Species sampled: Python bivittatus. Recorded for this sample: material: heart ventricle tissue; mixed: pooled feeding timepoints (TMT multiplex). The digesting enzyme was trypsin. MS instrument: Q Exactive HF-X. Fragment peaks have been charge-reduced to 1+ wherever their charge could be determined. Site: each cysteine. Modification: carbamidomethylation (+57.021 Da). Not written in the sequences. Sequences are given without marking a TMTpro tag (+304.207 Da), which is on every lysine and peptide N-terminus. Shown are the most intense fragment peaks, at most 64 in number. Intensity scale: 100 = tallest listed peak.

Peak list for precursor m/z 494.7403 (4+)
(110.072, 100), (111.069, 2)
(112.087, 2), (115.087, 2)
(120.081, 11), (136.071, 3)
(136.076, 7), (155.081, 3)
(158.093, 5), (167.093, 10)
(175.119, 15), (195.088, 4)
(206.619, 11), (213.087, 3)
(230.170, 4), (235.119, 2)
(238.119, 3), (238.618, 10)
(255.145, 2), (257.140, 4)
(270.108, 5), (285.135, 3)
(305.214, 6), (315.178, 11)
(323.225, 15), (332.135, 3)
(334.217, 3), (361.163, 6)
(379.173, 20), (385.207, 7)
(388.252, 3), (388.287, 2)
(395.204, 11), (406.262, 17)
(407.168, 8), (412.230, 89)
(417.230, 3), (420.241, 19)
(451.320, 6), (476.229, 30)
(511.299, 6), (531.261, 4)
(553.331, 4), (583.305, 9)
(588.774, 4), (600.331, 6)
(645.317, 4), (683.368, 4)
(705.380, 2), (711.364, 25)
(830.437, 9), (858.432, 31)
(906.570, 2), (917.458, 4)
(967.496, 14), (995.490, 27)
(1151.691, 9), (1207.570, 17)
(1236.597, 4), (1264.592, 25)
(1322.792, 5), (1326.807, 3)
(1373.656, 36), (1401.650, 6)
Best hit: DYQFHPDGHVPGM[Oxidation]R
Assignment confidence: confident, 99%
Modifications: oxidation on M13 | Calculated monoisotopic mass: 1974.9331 Da | Backbone bonds with an ion: 11 of 13 | From protein: Actin-binding LIM protein 1 isoform X1 (ABLIM1, A0A9F5IES7) | Position in protein: 653-666 | Observed mass: 1974.932 Da | Residues the ladder does not order: P6-D7, G12-M13
Matched peaks:
* 110.072 = Imm-H
* 112.087 = Imm-R-NH3
* 120.081 = Imm-F
* 136.076 = Imm-Y
* 155.081 = int. PG
* 158.093 = y1-NH3
* 167.093 = int. GH-CO
* 175.119 = y1
* 195.088 = int. GH
* 206.619 = y4-CH4SO++
* 213.087 = int. PD
* 235.119 = int. HP
* 238.618 = y4++
* 257.140 = int. FH-CO
* 270.108 = int. PDG
* 285.135 = int. FH
* 305.214 = tag ion
* 315.178 = y3-CH4SO
* 361.163 = y3-H2O
* 379.173 = y3
* 407.168 = int. HPDG
* 412.230 = y4-CH4SO
* 420.241 = b1
* 476.229 = y4
* 511.299 = y5-CH4SO
* 583.305 = b2
* 683.368 = a3
* 705.380 = y7-CH4SO
* 711.364 = b3
* 830.437 = a4
* 858.432 = b4
* 917.458 = y9-CH4SO
* 967.496 = a5
* 995.490 = b5
* 1207.570 = b7
* 1236.597 = a8
* 1264.592 = b8
* 1373.656 = a9
* 1401.650 = b9